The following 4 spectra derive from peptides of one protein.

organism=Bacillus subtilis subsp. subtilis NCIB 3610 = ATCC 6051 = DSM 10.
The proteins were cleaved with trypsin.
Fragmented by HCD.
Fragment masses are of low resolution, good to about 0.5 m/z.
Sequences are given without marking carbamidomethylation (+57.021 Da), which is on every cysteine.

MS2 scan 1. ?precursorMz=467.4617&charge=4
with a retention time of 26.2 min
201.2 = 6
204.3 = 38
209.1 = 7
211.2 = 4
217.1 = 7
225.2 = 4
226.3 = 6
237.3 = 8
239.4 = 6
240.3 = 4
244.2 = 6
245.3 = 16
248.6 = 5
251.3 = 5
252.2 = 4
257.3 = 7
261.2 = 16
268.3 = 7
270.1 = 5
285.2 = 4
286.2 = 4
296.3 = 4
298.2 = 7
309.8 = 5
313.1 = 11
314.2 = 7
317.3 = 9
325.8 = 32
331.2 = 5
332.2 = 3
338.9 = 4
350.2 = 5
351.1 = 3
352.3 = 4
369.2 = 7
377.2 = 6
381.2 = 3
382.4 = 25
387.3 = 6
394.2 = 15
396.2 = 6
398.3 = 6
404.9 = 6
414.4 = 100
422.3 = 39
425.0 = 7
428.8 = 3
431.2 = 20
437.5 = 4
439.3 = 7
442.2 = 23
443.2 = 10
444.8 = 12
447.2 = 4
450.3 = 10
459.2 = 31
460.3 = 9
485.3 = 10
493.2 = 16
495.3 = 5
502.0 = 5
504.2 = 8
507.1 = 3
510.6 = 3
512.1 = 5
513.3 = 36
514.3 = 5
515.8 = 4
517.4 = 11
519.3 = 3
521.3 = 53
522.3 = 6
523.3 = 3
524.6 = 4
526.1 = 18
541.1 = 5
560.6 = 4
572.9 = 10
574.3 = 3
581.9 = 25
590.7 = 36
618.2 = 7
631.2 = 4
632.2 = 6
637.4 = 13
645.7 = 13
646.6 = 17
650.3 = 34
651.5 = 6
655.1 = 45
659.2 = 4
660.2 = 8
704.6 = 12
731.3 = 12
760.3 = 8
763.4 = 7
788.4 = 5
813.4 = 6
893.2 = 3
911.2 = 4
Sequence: QSDEVEEDRFFSHNK, secure, 99%
Peaks accounted for: 261.2 [y(2)] | 313.1 [b(3)-H2O] | 331.2 [b(3)] | 394.2 [y(9)^3+] | 398.3 [y(3)] | 442.2 [b(4)-H2O] | 485.3 [y(4)] | 513.3 [y(12)^3+] | 526.1 [y(8)^2+] | 590.7 [y(9)^2+] | 632.2 [y(5)] | 655.1 [y(10)^2+] | 660.2 [a(6)] | 704.6 [y(11)^2+]

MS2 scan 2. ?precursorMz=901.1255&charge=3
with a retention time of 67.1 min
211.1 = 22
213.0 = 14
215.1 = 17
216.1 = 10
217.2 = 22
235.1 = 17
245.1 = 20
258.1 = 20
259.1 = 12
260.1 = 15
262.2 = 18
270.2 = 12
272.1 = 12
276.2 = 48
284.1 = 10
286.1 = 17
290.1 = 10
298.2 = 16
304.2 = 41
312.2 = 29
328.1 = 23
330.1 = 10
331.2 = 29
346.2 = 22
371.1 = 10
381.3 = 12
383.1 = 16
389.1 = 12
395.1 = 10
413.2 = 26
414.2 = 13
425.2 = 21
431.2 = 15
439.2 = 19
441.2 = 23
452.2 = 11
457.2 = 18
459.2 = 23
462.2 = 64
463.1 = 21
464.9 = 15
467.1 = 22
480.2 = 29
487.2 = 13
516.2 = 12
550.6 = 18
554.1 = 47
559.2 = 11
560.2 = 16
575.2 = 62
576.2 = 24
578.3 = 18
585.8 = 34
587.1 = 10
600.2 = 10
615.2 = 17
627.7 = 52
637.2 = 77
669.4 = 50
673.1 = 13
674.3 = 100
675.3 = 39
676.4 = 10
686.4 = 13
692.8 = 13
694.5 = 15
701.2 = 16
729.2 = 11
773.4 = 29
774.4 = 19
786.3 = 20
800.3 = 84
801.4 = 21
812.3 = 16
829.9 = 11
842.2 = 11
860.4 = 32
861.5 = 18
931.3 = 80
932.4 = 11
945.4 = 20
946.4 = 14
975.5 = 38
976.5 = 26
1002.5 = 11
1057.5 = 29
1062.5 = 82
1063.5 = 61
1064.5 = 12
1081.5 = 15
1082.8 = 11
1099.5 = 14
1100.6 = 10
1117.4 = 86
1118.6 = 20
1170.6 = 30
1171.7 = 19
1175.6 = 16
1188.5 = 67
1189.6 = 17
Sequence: FSSYPFTLGVASGDPLSDSVVLWTR, secure, 99%
Peaks accounted for: 235.1 [b(2)] | 258.1 [y(2)-H2O] | 276.2 [y(2)] | 457.2 [a(4)] | 462.2 [y(3)] | 463.1 [y(3) M+1] | 467.1 [b(4)-H2O] | 575.2 [y(4)] | 576.2 [y(4) M+1] | 674.3 [y(5)] | 675.3 [y(5) M+1] | 694.5 [y(12)^2+] | 701.2 [a(6)] | 729.2 [b(6)] | 773.4 [y(6)] | 812.3 [b(7)-H2O] | 860.4 [y(7)] | 861.5 [y(7) M+1] | 975.5 [y(8)] | 976.5 [y(8) M+1] | 1062.5 [y(9)] | 1063.5 [y(9) M+1] | 1081.5 [b(10)-H2O] | 1099.5 [b(10)] | 1100.6 [b(10) M+1] | 1170.6 [b(11)] | 1171.7 [b(11) M+1] | 1175.6 [y(10)]

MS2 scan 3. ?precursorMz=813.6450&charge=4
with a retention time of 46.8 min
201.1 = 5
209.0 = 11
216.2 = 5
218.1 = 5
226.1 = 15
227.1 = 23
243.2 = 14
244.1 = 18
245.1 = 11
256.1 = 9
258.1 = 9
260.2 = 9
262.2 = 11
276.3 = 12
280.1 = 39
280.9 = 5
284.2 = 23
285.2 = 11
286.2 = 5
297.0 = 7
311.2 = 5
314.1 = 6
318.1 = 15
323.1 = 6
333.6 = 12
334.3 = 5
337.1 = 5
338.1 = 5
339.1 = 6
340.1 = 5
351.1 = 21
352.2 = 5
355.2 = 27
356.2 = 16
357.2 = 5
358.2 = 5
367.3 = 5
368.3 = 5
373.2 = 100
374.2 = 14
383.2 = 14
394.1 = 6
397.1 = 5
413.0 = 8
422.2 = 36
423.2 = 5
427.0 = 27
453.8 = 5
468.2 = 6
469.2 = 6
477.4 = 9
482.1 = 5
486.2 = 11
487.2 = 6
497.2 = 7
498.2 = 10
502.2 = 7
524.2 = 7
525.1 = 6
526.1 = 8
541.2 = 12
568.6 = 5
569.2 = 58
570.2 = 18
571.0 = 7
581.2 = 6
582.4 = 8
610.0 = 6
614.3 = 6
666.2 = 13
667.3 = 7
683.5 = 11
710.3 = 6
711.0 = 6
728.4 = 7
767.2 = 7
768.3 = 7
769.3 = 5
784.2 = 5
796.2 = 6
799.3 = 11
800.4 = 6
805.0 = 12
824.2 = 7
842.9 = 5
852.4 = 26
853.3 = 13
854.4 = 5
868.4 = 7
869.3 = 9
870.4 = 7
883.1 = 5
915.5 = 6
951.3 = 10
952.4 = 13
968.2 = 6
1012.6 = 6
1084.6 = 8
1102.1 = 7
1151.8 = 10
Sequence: AAHAAFPWVVTWDDHEVENNYANKIPEK, secure, 99%
Peaks accounted for: 258.1 [y(2)-H2O] | 262.2 [b(3)-H2O] | 280.1 [b(3)] | 333.6 [b(7)^2+] | 351.1 [b(4)] | 352.2 [b(4) M+1] | 355.2 [y(3)-H2O] | 373.2 [y(3)] | 374.2 [y(3) M+1] | 422.2 [b(5)] | 423.2 [b(5) M+1] | 468.2 [y(4)-H2O] | 486.2 [y(4)] | 569.2 [b(6)] | 570.2 [b(6) M+1] | 614.3 [y(5)] | 666.2 [b(7)] | 667.3 [b(7) M+1] | 728.4 [y(6)] | 799.3 [y(7)] | 800.4 [y(7) M+1] | 842.9 [y(14)^2+] | 852.4 [b(8)] | 853.3 [b(8) M+1]

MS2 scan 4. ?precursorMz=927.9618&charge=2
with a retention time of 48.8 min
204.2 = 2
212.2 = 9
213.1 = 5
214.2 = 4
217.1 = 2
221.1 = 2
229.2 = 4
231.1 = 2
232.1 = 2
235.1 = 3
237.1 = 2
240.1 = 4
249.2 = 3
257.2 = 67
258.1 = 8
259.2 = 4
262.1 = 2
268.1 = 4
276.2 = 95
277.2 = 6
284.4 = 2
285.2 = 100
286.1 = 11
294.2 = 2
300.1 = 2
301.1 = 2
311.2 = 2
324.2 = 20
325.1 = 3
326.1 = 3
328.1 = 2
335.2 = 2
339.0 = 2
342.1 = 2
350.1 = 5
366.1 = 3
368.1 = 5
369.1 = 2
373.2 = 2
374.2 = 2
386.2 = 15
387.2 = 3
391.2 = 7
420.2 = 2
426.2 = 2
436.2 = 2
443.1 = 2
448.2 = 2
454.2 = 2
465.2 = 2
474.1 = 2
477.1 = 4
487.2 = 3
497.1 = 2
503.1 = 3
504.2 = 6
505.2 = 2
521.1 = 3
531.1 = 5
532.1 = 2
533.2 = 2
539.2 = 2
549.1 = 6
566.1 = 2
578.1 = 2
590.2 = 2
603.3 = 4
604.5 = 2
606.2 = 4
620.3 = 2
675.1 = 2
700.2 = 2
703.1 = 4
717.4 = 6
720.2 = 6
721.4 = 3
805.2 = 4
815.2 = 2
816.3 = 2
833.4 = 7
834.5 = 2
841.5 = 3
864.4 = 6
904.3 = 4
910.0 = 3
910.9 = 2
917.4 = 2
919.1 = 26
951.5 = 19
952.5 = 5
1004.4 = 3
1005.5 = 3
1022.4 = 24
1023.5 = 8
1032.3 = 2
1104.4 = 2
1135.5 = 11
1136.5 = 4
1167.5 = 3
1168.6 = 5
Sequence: HFTYGNLASFNVLDTR, secure, 99%
Peaks accounted for: 257.2 [a(2)] | 276.2 [y(2)] | 285.2 [b(2)] | 368.1 [b(3)-H2O] | 386.2 [b(3)] | 387.2 [b(3) M+1] | 391.2 [y(3)] | 504.2 [y(4)] | 505.2 [y(4) M+1] | 521.1 [a(4)] | 531.1 [b(4)-H2O] | 532.1 [b(4)-H2O M+1] | 603.3 [y(5)] | 606.2 [b(5)] | 717.4 [y(6)] | 816.3 [b(7)-NH3] | 833.4 [b(7)] | 834.5 [b(7) M+1] | 864.4 [y(7)] | 919.1 [parent-H2O^2+] | 951.5 [y(8)] | 952.5 [y(8) M+1] | 1004.4 [y(9)-H2O] | 1022.4 [y(9)] | 1023.5 [y(9) M+1] | 1135.5 [y(10)] | 1136.5 [y(10) M+1]

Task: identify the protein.
Alkaline phosphatase D (phoD, P42251).

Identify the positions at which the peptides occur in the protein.
FSSYPFTLGVASGDPLSDSVVLWTR (60-84), AAHAAFPWVVTWDDHEVENNYANKIPEK (253-280), HFTYGNLASFNVLDTR (320-335), QSDEVEEDRFFSHNK (554-568).

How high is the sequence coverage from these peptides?
They cover 84 of 583 residues (14%).